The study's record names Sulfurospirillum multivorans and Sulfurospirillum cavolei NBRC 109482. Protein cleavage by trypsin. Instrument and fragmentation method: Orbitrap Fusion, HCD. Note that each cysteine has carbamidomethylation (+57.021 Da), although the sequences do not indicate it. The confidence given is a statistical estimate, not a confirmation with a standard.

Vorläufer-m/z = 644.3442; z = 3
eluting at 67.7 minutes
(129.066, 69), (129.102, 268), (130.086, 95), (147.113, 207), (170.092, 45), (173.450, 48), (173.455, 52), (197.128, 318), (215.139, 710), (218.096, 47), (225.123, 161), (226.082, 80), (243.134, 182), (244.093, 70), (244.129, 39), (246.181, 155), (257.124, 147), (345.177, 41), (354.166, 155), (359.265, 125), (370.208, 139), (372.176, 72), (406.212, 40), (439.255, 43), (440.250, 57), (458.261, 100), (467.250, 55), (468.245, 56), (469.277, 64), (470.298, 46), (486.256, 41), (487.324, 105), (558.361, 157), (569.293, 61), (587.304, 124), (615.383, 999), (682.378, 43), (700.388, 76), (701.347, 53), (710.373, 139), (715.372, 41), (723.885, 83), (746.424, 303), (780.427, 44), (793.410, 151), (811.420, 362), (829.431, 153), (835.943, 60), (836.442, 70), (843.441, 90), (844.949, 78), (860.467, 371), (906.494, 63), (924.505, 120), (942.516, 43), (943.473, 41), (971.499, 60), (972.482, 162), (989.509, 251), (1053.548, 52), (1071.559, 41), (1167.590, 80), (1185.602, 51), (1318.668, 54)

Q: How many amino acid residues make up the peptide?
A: It contains 17 residues.

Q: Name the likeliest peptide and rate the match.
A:
1. EIELKDTIENMGAQLVK 99%

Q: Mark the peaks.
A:
- 147.113: y_1
- 246.181: y_2
- 359.265: y_3
- 487.324: y_4
- 558.361: y_5
- 615.383: y_6
- 746.424: y_7
- 860.467: y_8
- 989.509: y_9
- 1318.668: y_12
- 723.885: y_13^2
- 780.427: y_14^2
- 844.949: y_15^2
- 243.134: b_2
- 372.176: b_3
- 829.431: b_7
- 942.516: b_8
- 1071.559: b_9
- 1185.602: b_10
- 129.102: y_1-18
- 130.086: y_1-17
- 470.298: y_4-17
- 971.499: y_9-18
- 972.482: y_9-17
- 486.256: y_9-18^2
- 715.372: y_13-17^2
- 835.943: y_15-18^2
- 836.442: y_15-17^2
- 225.123: b_2-18
- 354.166: b_3-18
- 467.250: b_4-18
- 710.373: b_6-18
- 811.420: b_7-18
- 406.212: b_7-18^2
- 924.505: b_8-18
- 1053.548: b_9-18
- 1167.590: b_10-18
- 215.139: a_2
- 129.066: int. GA
- 226.082: int. EN-18
- 244.093: int. EN
- 244.129: int. KD
- 257.124: int. GAQ
- 345.177: int. KDT
- 370.208: int. GAQL
- 458.261: int. LKDT

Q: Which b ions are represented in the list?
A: b2, b3, b7, b8, b9 and b10.

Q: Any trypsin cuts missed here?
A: The count is 1, after K5.